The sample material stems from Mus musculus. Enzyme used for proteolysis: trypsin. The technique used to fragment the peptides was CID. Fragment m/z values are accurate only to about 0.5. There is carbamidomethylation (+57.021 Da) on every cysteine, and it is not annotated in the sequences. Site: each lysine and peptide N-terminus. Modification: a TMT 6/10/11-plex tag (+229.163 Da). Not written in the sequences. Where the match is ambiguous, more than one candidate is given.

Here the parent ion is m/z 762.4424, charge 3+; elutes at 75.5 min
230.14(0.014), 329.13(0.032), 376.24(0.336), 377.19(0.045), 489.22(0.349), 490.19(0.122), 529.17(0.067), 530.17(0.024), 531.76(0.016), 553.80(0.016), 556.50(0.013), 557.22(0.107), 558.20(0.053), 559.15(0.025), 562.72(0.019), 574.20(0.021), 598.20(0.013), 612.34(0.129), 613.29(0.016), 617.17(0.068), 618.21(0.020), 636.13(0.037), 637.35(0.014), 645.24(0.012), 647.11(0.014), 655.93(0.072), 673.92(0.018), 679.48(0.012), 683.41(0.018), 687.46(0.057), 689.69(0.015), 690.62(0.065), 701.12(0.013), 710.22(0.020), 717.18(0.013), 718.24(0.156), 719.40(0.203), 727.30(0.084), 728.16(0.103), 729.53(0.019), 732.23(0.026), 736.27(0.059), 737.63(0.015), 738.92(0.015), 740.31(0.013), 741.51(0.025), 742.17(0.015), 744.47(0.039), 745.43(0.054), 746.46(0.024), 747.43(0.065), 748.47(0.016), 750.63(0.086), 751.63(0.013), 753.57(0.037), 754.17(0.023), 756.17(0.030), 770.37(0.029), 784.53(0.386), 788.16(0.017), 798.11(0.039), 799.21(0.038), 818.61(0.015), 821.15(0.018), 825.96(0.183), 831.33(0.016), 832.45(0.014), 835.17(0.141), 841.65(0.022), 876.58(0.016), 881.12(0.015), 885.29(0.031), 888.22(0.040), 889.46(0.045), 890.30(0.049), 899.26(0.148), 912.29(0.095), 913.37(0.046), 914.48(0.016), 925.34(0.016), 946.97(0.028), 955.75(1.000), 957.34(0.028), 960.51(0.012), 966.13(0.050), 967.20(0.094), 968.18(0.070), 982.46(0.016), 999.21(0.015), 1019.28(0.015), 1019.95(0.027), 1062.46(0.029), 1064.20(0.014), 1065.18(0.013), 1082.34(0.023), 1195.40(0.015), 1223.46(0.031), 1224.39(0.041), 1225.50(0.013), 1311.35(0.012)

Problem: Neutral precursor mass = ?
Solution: Using (m/z − 1.00728) × 3, the mass is 2284.305 Da.

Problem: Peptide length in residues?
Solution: 18 residues.

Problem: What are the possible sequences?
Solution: VSLPTANPDVSSGITQIK, confident

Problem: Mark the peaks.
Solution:
b1: 329.13
y1: 376.24
y1 M+1: 377.19
y2: 489.22
y2 M+1: 490.19
b3: 529.17
b3 M+1: 530.17
b10^2: 612.34
y3: 617.17
y3 M+1: 618.21
b11^2: 655.93
y11^2: 687.46
y4: 718.24
b5: 727.30
b13^2: 728.16
y12^2: 744.47
b14^2: 784.53
b15-H2O^2: 825.96
b15^2: 835.17
b16^2: 899.26
b7: 912.29
b7 M+1: 913.37
b17^2: 955.75
y7-H2O: 957.34
y8: 1062.46
b10: 1223.46